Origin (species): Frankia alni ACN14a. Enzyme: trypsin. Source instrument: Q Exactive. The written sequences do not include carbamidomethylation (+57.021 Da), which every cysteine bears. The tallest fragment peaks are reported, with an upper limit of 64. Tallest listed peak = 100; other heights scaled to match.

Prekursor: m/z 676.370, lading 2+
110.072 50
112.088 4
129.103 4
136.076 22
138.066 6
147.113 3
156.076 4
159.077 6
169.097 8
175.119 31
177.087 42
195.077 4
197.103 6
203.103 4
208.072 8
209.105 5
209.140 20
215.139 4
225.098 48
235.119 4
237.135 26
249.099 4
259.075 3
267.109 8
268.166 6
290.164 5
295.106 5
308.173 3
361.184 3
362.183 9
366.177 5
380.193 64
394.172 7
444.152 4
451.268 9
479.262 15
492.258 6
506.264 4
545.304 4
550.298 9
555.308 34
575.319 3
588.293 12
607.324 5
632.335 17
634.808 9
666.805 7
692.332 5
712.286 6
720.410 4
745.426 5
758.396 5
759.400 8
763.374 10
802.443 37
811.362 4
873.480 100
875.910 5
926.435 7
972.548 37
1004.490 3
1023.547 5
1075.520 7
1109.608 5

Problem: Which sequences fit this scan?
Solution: LEHVAGISALADR (almost certain, 99%)

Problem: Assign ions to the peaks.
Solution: 175.119 -> y1, 361.184 -> y3, 545.304 -> y5, 632.335 -> y6, 745.426 -> y7, 802.443 -> y8, 873.480 -> y9, 972.548 -> y10, 1109.608 -> y11, 555.308 -> y11^2, 380.193 -> b3, 479.262 -> b4, 550.298 -> b5, 607.324 -> b6, 720.410 -> b7, 362.183 -> b3-18, 215.139 -> a2, 451.268 -> a4, 159.077 -> int(SA), 209.140 -> int(HV-28), 237.135 -> int(HV), 249.099 -> int(EH-18), 267.109 -> int(EH), 308.173 -> int(HVA), 366.177 -> int(EHV), 110.072 -> imm H, 112.088 -> imm R-17

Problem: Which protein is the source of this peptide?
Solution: Uncharacterized protein (FRAAL1240, Q0RRB9), residues 386 to 398.